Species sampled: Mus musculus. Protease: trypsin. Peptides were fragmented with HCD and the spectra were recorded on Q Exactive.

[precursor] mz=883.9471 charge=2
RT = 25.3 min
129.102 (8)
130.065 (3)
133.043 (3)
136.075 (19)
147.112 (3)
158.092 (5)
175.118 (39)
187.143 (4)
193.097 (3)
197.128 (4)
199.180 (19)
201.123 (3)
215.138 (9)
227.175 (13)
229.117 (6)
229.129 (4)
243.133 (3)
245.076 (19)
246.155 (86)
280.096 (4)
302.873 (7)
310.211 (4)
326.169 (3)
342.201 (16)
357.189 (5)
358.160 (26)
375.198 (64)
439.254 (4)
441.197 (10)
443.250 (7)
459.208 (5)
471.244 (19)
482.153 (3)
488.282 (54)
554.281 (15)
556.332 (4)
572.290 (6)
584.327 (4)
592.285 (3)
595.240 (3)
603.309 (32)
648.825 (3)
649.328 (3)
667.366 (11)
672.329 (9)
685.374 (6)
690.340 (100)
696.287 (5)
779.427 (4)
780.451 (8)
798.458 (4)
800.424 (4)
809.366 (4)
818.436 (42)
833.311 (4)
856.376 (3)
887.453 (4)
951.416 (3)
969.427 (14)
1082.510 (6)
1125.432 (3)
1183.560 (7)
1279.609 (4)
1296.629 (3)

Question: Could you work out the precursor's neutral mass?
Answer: 1765.880 Da, obtained as 2 × (m/z − 1.00728).

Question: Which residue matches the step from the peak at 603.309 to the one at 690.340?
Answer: The step is 87.031; serine (S) has residue mass 87.032 and matches it.

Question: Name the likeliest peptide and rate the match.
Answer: ILDELTLC[Trioxidation]KSDLEAR - 0.90

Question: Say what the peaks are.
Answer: y1 (175.12), y2 (246.16), y3 (375.20), y4 (488.28), y5 (603.31), y6 (690.34), y7 (818.44), y8 (969.43), y9 (1082.51), y10 (1183.56), y10^2 (592.29), y11^2 (648.83), b2 (227.18), b3 (342.20), b4 (471.24), b5 (584.33), b6 (685.37), b7 (798.46), b11 (1279.61), y1-NH3 (158.09), y2-NH3 (229.13), y3-H2O (357.19), y6-H2O (672.33), y7-H2O (800.42), y8-H2O (951.42), b6-H2O (667.37), b7-H2O (780.45), a2 (199.18), a4 (443.25), a5 (556.33), internal LT-CO (187.14), internal LT-H2O (197.13), internal LD-CO (201.12), internal LT (215.14), internal LD (229.12), internal EL (243.13), internal DE (245.08), internal C[Trioxidation]K (280.10), internal LDE (358.16), internal DELT (459.21), internal C[Trioxidation]KSD (482.15), y11^2+i (649.33)

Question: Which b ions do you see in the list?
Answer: b2, b3, b4, b5, b6, b7 and b11.

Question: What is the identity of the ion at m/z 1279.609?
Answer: m/z 1279.609 is identified as b11, representing the first 11 residues (ILDELTLCKSD), charge 1+.

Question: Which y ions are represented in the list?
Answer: y1, y2, y3, y4, y5, y6, y7, y8, y9, y10 and y11.